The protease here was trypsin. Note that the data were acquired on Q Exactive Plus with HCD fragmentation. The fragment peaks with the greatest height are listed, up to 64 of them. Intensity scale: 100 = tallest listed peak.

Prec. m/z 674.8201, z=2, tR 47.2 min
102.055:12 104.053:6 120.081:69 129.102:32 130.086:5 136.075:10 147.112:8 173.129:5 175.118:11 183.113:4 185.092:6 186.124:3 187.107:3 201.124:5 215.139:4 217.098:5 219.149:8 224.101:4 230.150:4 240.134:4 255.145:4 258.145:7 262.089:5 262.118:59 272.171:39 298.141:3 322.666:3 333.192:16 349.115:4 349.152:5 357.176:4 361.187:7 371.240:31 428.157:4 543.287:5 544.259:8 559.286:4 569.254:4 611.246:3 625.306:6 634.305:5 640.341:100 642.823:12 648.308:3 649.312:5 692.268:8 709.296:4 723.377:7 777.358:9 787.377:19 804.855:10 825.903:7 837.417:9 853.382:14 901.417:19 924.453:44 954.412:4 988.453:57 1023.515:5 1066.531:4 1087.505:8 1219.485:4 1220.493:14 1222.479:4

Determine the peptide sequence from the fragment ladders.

The precursor m/z of 674.8201 at charge 2+ translates to a neutral mass of 1347.626 Da.

Start at 19.018 (water plus a proton) and follow the y series from the C-terminus:
y1 175.118: +156.100 = R
y2 272.171: +97.053 = P
y3 371.240: +99.069 = V
y5 543.287: +172.047 = perhaps D + G (order unknown)
y6 640.341: +97.054 = P
y7 787.377: +147.036 = M(+15.99)
y8 901.417: +114.040 = N
y9 988.453: +87.036 = S
From the last y ion to the intact peptide (MH+): 360.18 = a gap (residues unknown)

b ions read from the N-terminal end; the starting point is a proton (1.007):
b? 262.118: +261.111 = perhaps F + N (order unknown)
b? 361.187: +99.069 = V
b? 709.296: +348.109 = a gap (residues unknown)

Together the steps give [261.111 Da]VSNM(+15.99)P[172.047 Da]VPR, with each open stretch written as its mass.

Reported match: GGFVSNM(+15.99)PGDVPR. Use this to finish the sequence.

GGF accounts for the 261.111 gap (calc. 261.111).
GD accounts for the 172.047 gap (calc. 172.048).
Whole peptide: calculated 1347.624 Da, measured 1347.626.

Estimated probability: 0.99
Peak identities:
m/z 104.053: imm M
m/z 120.081: imm F
m/z 175.118: y1
m/z 187.107: int. VS
m/z 255.145: y2-NH3
m/z 262.118: b3
m/z 272.171: y2
m/z 333.192: a4
m/z 349.115: int. SNM(+15.99)
m/z 361.187: b4
m/z 371.240: y3
m/z 543.287: y5
m/z 544.259: y10++
m/z 640.341: y6
m/z 642.823: precursor-CH4SO++
m/z 692.268: b7-NH3
m/z 709.296: b7
m/z 723.377: y7-CH4SO
m/z 787.377: y7
m/z 837.417: y8-CH4SO
m/z 901.417: y8
m/z 924.453: y9-CH4SO
m/z 988.453: y9
m/z 1023.515: y10-CH4SO